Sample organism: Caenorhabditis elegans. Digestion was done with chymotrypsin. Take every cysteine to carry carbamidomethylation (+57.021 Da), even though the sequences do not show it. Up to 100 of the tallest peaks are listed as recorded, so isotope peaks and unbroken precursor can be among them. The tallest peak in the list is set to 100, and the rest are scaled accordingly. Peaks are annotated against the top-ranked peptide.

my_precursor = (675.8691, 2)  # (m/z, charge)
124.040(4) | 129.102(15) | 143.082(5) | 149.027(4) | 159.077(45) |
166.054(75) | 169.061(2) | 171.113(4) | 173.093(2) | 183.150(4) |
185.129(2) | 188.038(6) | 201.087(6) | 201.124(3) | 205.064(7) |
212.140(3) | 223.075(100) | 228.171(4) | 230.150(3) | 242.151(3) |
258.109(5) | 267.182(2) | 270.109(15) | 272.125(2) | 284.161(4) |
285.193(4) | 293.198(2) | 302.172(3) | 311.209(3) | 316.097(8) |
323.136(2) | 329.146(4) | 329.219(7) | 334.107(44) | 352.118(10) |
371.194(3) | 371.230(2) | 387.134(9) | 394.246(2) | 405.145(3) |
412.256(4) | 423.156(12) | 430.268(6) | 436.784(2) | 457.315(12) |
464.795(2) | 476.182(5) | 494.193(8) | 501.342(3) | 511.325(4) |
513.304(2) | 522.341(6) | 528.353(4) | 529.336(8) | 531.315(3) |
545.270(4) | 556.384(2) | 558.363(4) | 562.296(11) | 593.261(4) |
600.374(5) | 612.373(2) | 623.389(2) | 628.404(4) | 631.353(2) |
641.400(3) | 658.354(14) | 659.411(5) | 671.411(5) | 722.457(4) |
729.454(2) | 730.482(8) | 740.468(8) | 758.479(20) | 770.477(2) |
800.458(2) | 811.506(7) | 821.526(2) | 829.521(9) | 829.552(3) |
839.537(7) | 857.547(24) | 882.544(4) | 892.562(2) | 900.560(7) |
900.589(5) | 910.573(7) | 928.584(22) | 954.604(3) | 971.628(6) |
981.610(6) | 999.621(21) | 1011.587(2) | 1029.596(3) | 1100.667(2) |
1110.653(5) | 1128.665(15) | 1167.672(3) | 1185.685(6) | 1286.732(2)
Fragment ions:
mz,ion
166.054,y1
223.075,y2
352.118,y3
423.156,y4
494.193,y5
593.261,y6
230.150,b2
329.219,b3
457.315,b4
558.363,b5
659.411,b6
758.479,b7
857.547,b8
928.584,b9
464.795,b9++
999.621,b10
1128.665,b11
1185.685,b12
159.077,y2-CH4SO
205.064,y2-H2O
334.107,y3-H2O
405.145,y4-H2O
476.182,y5-H2O
212.140,b2-H2O
311.209,b3-H2O
641.400,b6-H2O
740.468,b7-H2O
371.230,b7-NH3++
839.537,b8-H2O
910.573,b9-H2O
981.610,b10-H2O
1110.653,b11-H2O
1167.672,b12-H2O
730.482,a7
829.552,a8
900.589,a9
971.628,a10
1100.667,a11
143.082,internal-AA
171.113,internal-VA
173.093,internal-AE-CO
201.087,internal-AE
201.124,internal-TV
228.171,internal-VK
242.151,internal-VAA
258.109,internal-AEG
272.125,internal-AAE
284.161,internal-TTV-H2O
302.172,internal-TTV
329.146,internal-AAEG
371.194,internal-VAAE
430.268,internal-TVKT
Peptide call: KTVKTTVVAAEGM(ox) - very strong, 99%
Mods: oxidation on M13
Calculated mass: 1349.7225 Da
Bonds covered: 11 of 12
Organism: Caenorhabditis elegans
Observed mass: 1349.724 Da
Cleavage: one end was not made by the enzyme
Order not fixed by the main ion series: K1-T2